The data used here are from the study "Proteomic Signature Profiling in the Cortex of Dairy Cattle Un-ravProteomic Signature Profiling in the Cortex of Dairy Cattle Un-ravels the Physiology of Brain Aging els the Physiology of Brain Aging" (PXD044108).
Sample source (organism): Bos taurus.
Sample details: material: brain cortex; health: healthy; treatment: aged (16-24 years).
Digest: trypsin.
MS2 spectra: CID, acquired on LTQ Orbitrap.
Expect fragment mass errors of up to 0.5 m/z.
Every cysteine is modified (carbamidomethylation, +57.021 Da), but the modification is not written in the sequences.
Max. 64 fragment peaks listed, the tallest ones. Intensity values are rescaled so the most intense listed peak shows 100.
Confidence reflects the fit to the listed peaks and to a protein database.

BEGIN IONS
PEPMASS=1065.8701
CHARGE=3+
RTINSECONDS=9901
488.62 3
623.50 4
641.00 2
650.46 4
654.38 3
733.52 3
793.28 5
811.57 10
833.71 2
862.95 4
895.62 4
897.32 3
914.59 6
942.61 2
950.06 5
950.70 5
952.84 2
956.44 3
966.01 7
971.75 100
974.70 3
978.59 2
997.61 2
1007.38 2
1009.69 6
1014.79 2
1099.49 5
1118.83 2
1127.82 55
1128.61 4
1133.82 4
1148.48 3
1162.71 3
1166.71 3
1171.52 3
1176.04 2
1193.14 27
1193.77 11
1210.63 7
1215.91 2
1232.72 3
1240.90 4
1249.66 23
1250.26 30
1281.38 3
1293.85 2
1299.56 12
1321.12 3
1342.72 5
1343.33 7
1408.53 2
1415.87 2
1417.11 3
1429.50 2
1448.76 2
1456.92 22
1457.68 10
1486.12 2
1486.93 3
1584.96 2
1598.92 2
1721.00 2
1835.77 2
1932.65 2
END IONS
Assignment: LGIPMSVLMGANIANEVADEKFCETTIGSK (high)
PTMs: only the fixed ones
Formula: C137H227N35O46S3
Precursor error: +7.0 ppm
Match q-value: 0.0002
From protein: Glycerol-3-phosphate dehydrogenase [NAD(+)], cytoplasmic (GPD1, Q5EA88)
Species: Bos taurus
Precursor neutral mass: 3194.588 Da
Order not shown by the fragments: L1-I3, P4-M5, S6-V7, G10-I13, A14-E16, V17-D19, E20-K30
Matched peaks: y27+++ 971.75, y21++ 1127.82, y22++ 1193.14, y23++ 1249.66, y27++ 1456.92, y11 or y24++ 1299.56, b8 811.57, y17++ 950.06, y25++ 1342.72, y11++ 650.46, b12-H2O 1166.71, b9 942.61, y14 1584.96, y18-H2O++ 997.61